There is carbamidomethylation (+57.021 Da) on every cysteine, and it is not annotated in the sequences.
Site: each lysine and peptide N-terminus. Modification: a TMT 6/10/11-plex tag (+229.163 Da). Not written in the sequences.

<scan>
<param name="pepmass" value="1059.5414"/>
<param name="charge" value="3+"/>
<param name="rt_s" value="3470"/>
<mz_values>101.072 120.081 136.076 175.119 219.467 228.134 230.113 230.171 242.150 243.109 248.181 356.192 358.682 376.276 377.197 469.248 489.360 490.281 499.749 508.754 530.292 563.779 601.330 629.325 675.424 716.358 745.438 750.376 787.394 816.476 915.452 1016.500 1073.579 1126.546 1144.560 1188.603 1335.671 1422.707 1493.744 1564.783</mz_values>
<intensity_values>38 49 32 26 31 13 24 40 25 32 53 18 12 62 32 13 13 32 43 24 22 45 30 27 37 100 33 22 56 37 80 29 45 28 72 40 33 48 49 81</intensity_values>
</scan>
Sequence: NWADAQTQIQNIAASFDQEAAAILMAR
Confidence: confident
Calculated mass: 3175.5923 Da
Matched intensity: 73%
From protein: Protein transport protein Sec23A (SEC23A, Q15436)
Measured neutral mass: 3175.602 Da
Residues whose order the peaks leave open: N1-W2, I9-I12, Q18-E19, A21-I23, M25-A26
Ion assignments:
175.119: y1
377.197: y3
490.281: y4
745.438: y7
816.476: y8
1073.579: y10
1188.603: y11
1335.671: y12
1422.707: y13
1493.744: y14
1564.783: y15
530.292: b2
601.330: b3
716.358: b4
787.394: b5
915.452: b6
1016.500: b7
1144.560: b8
1126.546: b8-H2O
228.134: int. NI
230.113: int. QT
242.150: int. QI
243.109: int. QN
356.192: int. IQN
101.072: immonium Q
120.081: immonium F
230.171: intact tag

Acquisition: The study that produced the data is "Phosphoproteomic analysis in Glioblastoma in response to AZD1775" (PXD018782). Material from Homo sapiens was analysed. Cleavage enzyme: trypsin. The method of fragmentation was HCD.